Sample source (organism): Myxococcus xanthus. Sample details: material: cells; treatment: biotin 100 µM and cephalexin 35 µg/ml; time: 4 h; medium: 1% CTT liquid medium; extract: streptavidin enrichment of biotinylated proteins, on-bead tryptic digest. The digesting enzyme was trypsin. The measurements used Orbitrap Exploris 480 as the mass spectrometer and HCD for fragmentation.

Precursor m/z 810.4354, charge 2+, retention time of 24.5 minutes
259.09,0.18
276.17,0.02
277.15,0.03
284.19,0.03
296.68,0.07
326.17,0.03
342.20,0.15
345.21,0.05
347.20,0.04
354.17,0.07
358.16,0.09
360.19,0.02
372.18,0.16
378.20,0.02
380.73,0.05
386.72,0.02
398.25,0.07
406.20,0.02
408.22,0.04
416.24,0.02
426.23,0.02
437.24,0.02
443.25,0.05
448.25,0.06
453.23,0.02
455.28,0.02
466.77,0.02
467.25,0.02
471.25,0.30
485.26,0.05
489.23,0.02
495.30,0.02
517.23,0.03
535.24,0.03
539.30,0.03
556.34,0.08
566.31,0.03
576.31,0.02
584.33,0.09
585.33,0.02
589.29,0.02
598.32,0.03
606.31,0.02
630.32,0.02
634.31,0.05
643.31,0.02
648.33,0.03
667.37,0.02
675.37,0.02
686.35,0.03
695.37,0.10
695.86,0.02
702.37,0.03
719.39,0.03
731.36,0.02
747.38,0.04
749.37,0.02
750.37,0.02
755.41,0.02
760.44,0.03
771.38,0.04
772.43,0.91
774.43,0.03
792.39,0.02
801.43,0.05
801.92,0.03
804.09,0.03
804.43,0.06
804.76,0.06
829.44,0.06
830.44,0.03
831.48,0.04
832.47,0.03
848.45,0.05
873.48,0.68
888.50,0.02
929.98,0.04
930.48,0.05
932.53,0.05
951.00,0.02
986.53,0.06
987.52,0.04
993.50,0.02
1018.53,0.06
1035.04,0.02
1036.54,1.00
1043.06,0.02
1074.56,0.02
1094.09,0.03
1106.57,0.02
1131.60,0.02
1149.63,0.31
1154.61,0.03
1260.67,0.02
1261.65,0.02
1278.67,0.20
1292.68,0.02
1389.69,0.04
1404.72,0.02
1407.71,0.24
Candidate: LVEELYTPNLTATR (confidence 99%)
Elemental formula: C72H118N18O24
Bond coverage: 10 of 13
Precursor neutral mass: 1618.856 Da
Specificity: one end was not made by the enzyme
Residues whose order the peaks leave open: L1-V2, N9-L10, T13-R14
Peak identities:
ion	m/z
internal EE	259.09
y2	276.17
internal LY	277.15
b3	342.20
y3	347.20
internal EEL-H2O	354.17
internal VEE	358.16
internal EEL	372.18
y7-NH3^2	378.20
y7^2	386.72
internal ELY	406.20
y8^2	437.24
a4	443.25
y4	448.25
b4-H2O	453.23
b4	471.25
internal EELY	535.24
a5	556.34
b5-H2O	566.31
b5	584.33
internal PNLTAT	598.32
y6	675.37
a6	719.39
b6	747.38
y7-NH3	755.41
y7	772.43
p-H2O^2	801.43
p-NH3^2	801.92
b7-H2O	830.44
b7	848.45
y8	873.48
y9-H2O	1018.53
y9	1036.54
y10	1149.63
b10-H2O	1154.61
y11-H2O	1260.67
y11-NH3	1261.65
y11	1278.67
y12-H2O	1389.69
y12	1407.71